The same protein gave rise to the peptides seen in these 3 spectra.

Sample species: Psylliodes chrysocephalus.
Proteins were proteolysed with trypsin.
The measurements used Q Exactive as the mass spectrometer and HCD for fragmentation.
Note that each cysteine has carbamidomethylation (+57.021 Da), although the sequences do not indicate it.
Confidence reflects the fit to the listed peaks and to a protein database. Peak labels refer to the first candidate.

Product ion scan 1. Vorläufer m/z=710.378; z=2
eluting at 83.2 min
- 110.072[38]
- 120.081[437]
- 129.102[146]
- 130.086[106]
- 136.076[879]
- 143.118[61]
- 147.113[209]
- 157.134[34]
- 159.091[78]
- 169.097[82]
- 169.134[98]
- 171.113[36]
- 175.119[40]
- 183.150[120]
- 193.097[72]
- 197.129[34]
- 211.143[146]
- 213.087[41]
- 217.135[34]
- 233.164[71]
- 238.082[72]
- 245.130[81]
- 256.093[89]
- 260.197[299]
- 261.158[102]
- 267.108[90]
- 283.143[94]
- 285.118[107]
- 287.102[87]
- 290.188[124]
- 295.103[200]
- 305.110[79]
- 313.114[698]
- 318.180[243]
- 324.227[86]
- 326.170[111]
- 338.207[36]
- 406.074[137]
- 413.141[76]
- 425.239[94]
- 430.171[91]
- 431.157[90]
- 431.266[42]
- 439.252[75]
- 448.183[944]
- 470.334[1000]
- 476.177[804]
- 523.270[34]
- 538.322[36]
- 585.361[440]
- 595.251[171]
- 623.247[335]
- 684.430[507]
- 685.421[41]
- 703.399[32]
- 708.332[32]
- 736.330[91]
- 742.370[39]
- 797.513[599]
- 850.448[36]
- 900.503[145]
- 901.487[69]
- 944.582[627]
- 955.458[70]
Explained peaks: y(1) = 147.11 | y(2) = 260.20 | y(4) = 470.33 | y(5) = 585.36 | y(6) = 684.43 | y(7) = 797.51 | y(8) = 944.58 | b(3) = 256.09 | b(4) = 313.11 | b(5) = 476.18 | b(6) = 623.25 | b(7) = 736.33 | y(1)-H2O = 129.10 | y(1)-NH3 = 130.09 | b(3)-H2O = 238.08 | b(4)-H2O = 295.10 | a(4) = 285.12 | a(5) = 448.18 | a(6) = 595.25 | a(7) = 708.33 | internal-PI-CO = 183.15 | internal-PI = 211.14 | internal-DP = 213.09 | internal-FL-CO = 233.16 | internal-FL = 261.16 | internal-PIL = 324.23 | internal-DPI = 326.17 | internal-LVDP = 425.24 | internal-DPIL = 439.25 | Imm-F = 120.08 | Imm-Y = 136.08
First choice: (-17.03)-QGSGYFLVDPILK (prob. 0.99)

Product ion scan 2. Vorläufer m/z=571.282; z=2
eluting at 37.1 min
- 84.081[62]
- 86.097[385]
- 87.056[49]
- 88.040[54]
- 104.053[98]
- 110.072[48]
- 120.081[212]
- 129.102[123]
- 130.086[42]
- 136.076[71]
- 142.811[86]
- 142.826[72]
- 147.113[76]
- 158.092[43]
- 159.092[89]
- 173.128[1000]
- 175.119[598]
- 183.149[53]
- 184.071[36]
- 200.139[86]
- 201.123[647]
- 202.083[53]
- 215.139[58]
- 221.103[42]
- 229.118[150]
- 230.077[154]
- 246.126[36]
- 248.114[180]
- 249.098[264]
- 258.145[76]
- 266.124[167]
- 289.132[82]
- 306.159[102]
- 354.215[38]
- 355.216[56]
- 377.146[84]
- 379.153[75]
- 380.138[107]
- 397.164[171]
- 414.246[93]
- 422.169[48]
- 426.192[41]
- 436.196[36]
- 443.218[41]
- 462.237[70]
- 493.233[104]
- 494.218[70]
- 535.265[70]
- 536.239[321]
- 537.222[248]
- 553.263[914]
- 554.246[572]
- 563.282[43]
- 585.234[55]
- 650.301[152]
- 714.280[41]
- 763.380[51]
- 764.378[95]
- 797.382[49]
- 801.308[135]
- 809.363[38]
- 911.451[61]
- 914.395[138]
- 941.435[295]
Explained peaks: y(1) = 147.11 | y(3) = 462.24 | y(4) = 563.28 | y(6) = 797.38 | y(8) = 941.44 | b(2) = 201.12 | b(3) = 258.15 | y(1)-H2O = 129.10 | y(1)-NH3 = 130.09 | a(2) = 173.13 | Imm-K-NH3 = 84.08 | Imm-L/I = 86.10 | Imm-F = 120.08 | Imm-W = 159.09
First choice: SLGSFSTWEK (prob. 0.99)

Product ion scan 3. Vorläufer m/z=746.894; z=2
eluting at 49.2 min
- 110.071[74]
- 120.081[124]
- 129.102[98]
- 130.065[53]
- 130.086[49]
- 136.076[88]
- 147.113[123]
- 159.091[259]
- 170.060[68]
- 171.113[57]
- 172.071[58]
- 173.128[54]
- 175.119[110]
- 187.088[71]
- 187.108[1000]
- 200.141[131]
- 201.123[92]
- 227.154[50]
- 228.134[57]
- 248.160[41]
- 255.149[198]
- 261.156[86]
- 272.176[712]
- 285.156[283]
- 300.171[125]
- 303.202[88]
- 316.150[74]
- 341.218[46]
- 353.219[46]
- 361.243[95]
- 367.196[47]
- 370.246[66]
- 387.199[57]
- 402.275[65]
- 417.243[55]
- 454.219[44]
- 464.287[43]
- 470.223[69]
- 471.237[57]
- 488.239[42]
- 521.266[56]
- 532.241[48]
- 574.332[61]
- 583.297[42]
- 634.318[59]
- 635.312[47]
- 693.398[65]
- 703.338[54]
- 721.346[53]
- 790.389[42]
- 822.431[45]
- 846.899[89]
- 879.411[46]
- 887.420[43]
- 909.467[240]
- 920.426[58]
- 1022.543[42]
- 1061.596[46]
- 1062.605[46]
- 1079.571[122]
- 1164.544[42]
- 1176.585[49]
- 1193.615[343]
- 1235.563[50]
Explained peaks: y(1) = 147.11 | y(3) = 303.20 | y(4) = 402.28 | y(6) = 693.40 | y(7) = 822.43 | y(8) = 909.47 | y(9) = 1022.54 | y(10) = 1079.57 | y(11) = 1193.62 | b(2) = 300.17 | b(4) = 471.24 | y(1)-H2O = 129.10 | y(1)-NH3 = 130.09 | y(11)-NH3 = 1176.59 | a(2) = 272.18 | internal-ING = 285.16 | Imm-Y = 136.08 | Imm-W = 159.09
First choice: WINGLSEYQVGVK (prob. 0.99)

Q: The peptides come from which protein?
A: 4-alpha-glucanotransferase (PSYICH_LOCUS3778, A0A9P0G975).